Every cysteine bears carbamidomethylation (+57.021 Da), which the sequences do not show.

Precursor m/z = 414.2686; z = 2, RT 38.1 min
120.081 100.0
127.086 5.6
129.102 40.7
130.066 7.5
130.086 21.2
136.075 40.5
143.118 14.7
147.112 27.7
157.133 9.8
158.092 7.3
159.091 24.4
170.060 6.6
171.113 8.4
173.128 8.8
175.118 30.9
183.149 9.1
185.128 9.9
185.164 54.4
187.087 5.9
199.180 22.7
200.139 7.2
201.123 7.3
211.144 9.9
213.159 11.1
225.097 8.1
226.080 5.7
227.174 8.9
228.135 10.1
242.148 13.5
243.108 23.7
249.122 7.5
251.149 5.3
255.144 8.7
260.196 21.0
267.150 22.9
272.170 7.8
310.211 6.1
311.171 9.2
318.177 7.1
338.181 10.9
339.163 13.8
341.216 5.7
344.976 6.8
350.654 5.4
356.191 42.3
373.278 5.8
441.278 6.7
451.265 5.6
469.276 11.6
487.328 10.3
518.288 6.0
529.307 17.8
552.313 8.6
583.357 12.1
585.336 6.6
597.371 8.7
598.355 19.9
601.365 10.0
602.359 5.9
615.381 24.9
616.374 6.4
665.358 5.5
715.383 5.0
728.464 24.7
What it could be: {"VLQNIIK": 0.50, "VLQNLLK": 0.50}
The sequence fits with Ile and with Leu.
Interpreted peaks, assuming the first:
m/z 185.16: a2+
m/z 356.19: internal-LQN
m/z 129.10: y1-H2O+
m/z 147.11: y1+
m/z 615.38: y5+
m/z 728.46: y6+
m/z 130.09: y1-NH3+
m/z 260.20: y2+
m/z 598.36: y5-NH3+
m/z 469.28: internal-LQNI
m/z 213.16: b2+
m/z 373.28: y3+
m/z 341.22: b3+

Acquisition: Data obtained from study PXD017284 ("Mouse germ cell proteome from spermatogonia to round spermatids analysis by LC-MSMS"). Sample organism: Mus musculus. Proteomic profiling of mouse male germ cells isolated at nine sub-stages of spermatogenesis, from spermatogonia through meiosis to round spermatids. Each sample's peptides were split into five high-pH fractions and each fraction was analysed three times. Conditions of this sample: material: male germ cells; fraction: fraction 5. The protease used was trypsin. Instrument: Q Exactive HF (fragmentation by HCD).